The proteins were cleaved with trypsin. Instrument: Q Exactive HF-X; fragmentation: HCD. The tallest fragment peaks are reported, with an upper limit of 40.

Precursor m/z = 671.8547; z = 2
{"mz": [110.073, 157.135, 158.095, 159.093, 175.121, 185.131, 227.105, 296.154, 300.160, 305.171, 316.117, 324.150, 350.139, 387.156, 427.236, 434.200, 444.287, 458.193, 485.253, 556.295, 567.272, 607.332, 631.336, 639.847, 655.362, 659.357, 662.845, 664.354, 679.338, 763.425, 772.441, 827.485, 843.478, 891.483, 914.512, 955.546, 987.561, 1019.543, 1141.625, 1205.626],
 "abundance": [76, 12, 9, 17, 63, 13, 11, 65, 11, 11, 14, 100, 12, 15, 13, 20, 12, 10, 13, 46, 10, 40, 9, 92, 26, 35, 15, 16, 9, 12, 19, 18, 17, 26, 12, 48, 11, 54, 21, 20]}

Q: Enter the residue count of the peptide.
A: Residues: 10.

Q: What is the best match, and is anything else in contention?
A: HWQQVQTM[Oxidation]LR
Confidence: 0.90

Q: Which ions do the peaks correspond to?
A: 110.073: Imm-H | 158.095: y1-17 | 159.093: Imm-W | 175.121: y1 | 296.154: a2 | 324.150: b2 | 434.200: b3-18 | 639.847: precursor-64^2 | 662.845: precursor-18^2 | 664.354: y5 | 679.338: b5 | 763.425: y6 | 827.485: y7-64 | 891.483: y7 | 955.546: y8-64 | 1019.543: y8 | 1141.625: y9-64 | 1205.626: y9

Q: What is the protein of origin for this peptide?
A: Histidine--tRNA ligase (hisS, A0A9Q3XUP9, Leuconostoc gasicomitatum), residues 239 to 248.

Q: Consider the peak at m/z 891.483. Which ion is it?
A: The peak at m/z 891.483 is y7: the last 7 residues (QVQTMLR), charge 1+.

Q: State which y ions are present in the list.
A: y1, y5, y6, y7, y8 and y9.

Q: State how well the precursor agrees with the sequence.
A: Since the calculated m/z is 671.8379, the error works out to +25.0 ppm.